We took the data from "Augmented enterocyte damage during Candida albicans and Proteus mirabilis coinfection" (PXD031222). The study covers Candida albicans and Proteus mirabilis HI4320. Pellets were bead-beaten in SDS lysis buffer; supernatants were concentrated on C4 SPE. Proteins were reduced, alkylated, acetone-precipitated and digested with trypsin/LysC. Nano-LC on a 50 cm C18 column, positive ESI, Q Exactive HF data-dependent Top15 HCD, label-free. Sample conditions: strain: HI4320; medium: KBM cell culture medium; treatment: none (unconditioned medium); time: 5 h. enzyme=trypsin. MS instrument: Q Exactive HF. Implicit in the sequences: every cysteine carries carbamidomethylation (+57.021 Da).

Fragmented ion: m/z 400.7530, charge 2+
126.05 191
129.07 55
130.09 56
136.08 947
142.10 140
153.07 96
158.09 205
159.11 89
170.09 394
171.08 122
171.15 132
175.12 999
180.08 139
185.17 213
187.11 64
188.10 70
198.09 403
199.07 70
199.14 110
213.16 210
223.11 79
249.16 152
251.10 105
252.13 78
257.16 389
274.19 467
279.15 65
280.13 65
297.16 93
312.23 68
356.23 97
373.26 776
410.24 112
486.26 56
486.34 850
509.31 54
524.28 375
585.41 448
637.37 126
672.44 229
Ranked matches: {"QSVLVVR": "confident"}
Modifications: none
Formula: C35H65N11O10
Mass error: -0.2 ppm
Backbone bonds with an ion: 6 of 6
Protein match: Universal stress protein (uspG1, B4EX84)
Residues: 139-145
Organism: Proteus mirabilis
Neutral mass: 799.491 Da
Annotation: y1 at 175.12, y4 at 486.34, y3 at 373.26, y2 at 274.19, y5 at 585.41, b2-18 at 198.09, y2-17 at 257.16, y6 at 672.44, internal-VL-28 at 185.17, internal-VL at 213.16, y1-17 at 158.09, internal-VV-28 at 171.15, b4-18 at 410.24, internal-VV at 199.14, y3-17 at 356.23, b3-18 at 297.16, internal-SV-28 at 159.11, b2-17 at 199.07, a2 at 188.10, internal-VLV at 312.23, internal-SV at 187.11, b5-18 at 509.31